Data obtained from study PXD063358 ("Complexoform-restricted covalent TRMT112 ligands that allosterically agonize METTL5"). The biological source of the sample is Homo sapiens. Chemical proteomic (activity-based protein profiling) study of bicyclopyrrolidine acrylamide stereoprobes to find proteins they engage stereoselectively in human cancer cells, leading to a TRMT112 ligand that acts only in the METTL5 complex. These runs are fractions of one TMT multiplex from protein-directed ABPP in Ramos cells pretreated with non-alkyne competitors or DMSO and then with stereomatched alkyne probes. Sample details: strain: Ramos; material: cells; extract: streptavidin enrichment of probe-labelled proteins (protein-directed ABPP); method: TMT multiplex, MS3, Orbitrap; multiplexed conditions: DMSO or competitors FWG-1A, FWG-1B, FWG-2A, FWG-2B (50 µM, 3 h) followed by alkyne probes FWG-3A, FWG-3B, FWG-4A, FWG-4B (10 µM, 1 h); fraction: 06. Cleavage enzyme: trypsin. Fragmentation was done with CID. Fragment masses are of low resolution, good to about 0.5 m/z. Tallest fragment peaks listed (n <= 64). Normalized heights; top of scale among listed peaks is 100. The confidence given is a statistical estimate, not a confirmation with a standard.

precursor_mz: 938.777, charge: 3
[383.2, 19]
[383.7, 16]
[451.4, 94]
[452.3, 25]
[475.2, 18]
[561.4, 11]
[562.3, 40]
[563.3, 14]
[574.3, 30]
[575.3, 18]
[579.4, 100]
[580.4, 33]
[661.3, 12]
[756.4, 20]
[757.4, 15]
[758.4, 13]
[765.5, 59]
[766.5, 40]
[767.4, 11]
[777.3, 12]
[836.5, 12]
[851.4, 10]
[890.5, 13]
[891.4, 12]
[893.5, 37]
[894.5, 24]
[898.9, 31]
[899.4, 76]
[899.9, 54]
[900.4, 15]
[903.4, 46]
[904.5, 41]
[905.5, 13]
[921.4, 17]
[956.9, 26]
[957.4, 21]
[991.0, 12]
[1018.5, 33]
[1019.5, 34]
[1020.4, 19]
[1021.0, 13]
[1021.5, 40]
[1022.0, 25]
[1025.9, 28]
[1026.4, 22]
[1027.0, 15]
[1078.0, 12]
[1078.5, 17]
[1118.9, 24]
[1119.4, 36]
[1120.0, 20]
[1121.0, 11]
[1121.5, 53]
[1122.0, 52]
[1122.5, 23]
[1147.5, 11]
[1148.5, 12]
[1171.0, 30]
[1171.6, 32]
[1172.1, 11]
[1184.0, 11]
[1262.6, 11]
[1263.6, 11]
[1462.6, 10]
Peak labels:
451.4 y1 +K[+304.2071]
579.4 y2 +Q
765.5 y3 +W
383.2 y3++
836.5 y4 +A
893.5 y5 +G
777.3 y10++
899.4 y12++ +PF
956.9 y13++ +D
1021.5 y14++ +E
1078.0 y15++ +I
1121.5 y16++ +S
1171.0 y17++ +V
475.2 b4
574.3 b5 +V
661.3 b6 +S
903.4 b8 +IE
1018.5 b9 +D
1262.6 b11 +PF
561.4 y2-H2O
562.3 y2-NH3
756.4 b7-H2O
452.3 y1 isotope
563.3 y2-NH3 isotope
580.4 y2 isotope
894.5 y5 isotope
1263.6 b11 isotope
Peptide candidates:
#1 DYPVVSIEDPFDQDDWGAWQK[+304.2071] (confidence 99%)
Molecular formula: C123[13C]7H181N27[15N]2O41 | Explained intensity: 54% | Bonds covered: 12 of 20 | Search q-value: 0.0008 | Precursor neutral mass: 2813.309 Da